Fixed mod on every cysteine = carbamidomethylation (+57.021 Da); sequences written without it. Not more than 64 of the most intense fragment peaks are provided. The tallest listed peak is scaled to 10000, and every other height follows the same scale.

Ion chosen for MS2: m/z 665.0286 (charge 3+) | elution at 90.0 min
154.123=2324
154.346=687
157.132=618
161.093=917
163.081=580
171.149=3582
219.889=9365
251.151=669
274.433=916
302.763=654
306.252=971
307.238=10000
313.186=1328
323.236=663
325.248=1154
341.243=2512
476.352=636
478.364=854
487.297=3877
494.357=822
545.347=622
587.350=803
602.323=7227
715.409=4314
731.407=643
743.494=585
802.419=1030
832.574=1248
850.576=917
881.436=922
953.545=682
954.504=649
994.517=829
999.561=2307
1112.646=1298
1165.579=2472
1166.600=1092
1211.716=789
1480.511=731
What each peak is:
m/z 487.297: y4
m/z 602.323: y5
m/z 715.409: y6
m/z 999.561: y9
m/z 1112.646: y10
m/z 1211.716: y11
m/z 881.436: b8
m/z 994.517: b9
m/z 1165.579: b11
m/z 161.093: a2
m/z 313.186: internal-ALQ
First choice: TSDEVLHVIGNILDALQR
How sure: probable
Modifications: none
Molecular formula: C86H145N25O29
Monoisotopic mass: 1992.0640 Da
Precursor mass error: -0.0 ppm
Matched intensity: 36%
Backbone bonds with an ion: 7 of 17
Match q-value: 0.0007

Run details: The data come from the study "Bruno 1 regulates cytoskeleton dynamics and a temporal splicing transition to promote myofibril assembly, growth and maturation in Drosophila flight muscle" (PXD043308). Species sampled: Drosophila melanogaster. Sample conditions: material: flight muscle. Digested with trypsin. Spectra were recorded on Q Exactive HF using HCD fragmentation.